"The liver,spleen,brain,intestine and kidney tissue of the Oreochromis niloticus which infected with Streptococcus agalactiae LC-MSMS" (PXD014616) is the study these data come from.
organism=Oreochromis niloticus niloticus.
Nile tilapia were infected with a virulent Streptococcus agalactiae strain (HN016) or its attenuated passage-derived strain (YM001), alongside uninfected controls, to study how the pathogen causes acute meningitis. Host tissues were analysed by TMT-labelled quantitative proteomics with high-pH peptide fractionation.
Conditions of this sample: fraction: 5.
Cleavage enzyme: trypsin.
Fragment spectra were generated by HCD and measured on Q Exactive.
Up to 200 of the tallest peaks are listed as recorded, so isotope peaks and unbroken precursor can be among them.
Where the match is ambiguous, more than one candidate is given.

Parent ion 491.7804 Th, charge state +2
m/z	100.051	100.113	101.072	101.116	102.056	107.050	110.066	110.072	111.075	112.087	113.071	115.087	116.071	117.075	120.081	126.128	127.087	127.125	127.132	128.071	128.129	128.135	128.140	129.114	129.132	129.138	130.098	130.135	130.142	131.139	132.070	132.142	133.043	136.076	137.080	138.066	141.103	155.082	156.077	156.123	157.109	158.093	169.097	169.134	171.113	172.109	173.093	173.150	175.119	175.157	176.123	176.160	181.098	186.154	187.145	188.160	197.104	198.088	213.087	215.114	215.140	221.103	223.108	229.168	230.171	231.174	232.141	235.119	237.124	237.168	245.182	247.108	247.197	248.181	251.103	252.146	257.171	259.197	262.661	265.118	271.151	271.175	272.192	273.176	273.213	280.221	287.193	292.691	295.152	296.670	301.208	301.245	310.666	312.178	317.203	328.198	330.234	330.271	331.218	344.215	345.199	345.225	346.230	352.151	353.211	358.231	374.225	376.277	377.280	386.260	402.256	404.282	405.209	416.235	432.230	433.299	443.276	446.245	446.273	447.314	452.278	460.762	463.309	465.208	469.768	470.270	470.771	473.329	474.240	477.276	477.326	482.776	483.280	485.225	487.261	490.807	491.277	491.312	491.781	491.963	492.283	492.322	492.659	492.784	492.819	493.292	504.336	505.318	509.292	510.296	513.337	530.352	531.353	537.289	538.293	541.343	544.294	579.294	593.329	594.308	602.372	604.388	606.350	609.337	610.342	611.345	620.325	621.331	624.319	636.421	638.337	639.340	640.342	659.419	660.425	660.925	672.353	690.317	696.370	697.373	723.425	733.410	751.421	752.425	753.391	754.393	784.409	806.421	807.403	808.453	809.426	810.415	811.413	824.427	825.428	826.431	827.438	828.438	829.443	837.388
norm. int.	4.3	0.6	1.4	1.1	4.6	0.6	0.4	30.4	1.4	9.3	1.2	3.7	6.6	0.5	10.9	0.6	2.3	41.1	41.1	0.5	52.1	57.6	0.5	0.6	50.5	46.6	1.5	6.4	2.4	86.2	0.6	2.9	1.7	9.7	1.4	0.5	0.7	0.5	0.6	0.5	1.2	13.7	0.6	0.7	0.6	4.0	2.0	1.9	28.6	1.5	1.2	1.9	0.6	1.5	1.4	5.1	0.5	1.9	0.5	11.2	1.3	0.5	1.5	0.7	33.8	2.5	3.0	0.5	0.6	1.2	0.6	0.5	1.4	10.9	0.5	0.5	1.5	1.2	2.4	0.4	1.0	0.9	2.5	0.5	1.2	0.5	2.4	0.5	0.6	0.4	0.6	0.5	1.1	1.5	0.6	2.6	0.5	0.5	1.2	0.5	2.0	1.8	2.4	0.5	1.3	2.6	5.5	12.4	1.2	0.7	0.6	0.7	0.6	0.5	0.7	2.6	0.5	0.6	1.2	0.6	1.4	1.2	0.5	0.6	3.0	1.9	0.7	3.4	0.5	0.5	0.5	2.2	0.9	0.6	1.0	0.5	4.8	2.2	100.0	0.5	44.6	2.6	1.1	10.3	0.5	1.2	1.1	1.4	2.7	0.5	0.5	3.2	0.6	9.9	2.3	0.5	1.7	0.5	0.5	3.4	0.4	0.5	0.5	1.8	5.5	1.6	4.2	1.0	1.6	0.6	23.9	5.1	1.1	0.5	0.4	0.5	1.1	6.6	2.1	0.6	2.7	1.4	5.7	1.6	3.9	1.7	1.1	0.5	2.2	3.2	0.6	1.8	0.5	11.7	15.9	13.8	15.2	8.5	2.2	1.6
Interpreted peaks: 175.119 y1; 232.141 y2; 345.225 y3; 446.273 y4; 609.337 y5; 696.370 y6; 287.193 b1; 374.225 b2; 537.289 b3; 638.337 b4; 751.421 b5; 157.109 y1-H2O; 158.093 y1-NH3; 215.114 y2-NH3; 328.198 y3-NH3; 620.325 b4-H2O; 733.410 b5-H2O; 259.197 a1; 346.230 a2; 509.292 a3; 610.342 a4; 723.425 a5; 482.776 p-H2O^2+; 491.781 p^2+; 352.151 SYT internal; 112.087 immonium R-NH3; 129.114 immonium R; 136.076 immonium Y; 230.171 cleaved tag; 126.128 tag reporter; 127.125 tag reporter; 127.132 tag reporter; 128.129 tag reporter; 128.135 tag reporter; 128.140 tag reporter; 129.132 tag reporter; 129.138 tag reporter; 130.135 tag reporter; 130.142 tag reporter; 131.139 tag reporter; 132.142 tag reporter M+1; 137.080 immonium Y M+1; 176.123 y1 M+1; 231.174 cleaved tag M+1; 483.280 p-H2O^2+ M+1; 492.283 p^2+ M+1; 492.784 p^2+ M+2; 510.296 a3 M+1; 538.293 b3 M+1; 611.345 a4 M+1; 621.331 b4-H2O M+1; 639.340 b4 M+1; 640.342 b4 M+2; 697.373 y6 M+1; 752.425 b5 M+1
Rank 1: [TMT6plex]-GSYTLGR
Confidence: tentative, 50%
Other possibilities: [TMT6plex]-GSYTIGR (tentative, 50%)
Precursor neutral mass: 981.546 Da